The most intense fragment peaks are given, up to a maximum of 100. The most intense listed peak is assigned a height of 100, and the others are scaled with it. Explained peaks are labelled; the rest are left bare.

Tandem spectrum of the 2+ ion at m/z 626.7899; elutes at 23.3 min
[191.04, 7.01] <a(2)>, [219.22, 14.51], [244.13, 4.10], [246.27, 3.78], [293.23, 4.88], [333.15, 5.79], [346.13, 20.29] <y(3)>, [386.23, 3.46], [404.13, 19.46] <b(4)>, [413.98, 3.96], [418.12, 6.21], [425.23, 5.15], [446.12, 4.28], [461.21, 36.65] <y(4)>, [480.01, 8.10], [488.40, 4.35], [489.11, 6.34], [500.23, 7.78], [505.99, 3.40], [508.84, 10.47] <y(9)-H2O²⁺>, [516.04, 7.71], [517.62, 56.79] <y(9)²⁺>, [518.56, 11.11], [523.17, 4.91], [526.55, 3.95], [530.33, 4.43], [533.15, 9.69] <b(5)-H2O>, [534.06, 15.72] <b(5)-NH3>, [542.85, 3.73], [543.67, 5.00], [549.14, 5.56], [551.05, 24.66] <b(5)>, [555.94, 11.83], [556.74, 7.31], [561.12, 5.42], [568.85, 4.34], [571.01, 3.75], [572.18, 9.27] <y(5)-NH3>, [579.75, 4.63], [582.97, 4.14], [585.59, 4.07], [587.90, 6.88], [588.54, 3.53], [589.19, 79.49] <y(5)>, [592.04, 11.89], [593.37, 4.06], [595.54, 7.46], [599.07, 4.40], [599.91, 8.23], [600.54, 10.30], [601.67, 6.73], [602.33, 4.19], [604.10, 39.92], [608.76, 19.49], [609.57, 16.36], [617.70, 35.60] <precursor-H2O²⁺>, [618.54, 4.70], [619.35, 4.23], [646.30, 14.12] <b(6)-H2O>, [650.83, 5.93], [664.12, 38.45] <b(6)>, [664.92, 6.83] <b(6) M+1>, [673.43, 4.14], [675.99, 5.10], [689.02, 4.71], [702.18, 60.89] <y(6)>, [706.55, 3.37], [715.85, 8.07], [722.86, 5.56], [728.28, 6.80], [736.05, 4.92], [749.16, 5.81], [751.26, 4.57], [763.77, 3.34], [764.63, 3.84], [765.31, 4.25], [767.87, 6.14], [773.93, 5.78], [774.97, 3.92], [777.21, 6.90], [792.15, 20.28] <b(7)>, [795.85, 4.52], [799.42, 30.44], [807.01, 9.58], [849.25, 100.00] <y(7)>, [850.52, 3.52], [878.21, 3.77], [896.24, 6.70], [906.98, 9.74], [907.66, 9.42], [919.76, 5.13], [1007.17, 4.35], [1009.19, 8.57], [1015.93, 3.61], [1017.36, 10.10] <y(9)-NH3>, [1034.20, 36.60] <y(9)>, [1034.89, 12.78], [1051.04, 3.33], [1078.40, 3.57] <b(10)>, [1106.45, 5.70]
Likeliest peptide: SMGQFIQDGNR
Reliability: very strong, 99%
Error: -1.1 ppm | Share of listed intensity explained: 53% | Cleavage: one end was not made by the enzyme | Stretches of unproven order: S1-M2, G3-Q4, G9-N10

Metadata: Proteolysis: trypsin. Fragment spectra were generated by CID and measured on Orbitrap Fusion Lumos. MS2 resolution: low (0.5 m/z tolerance).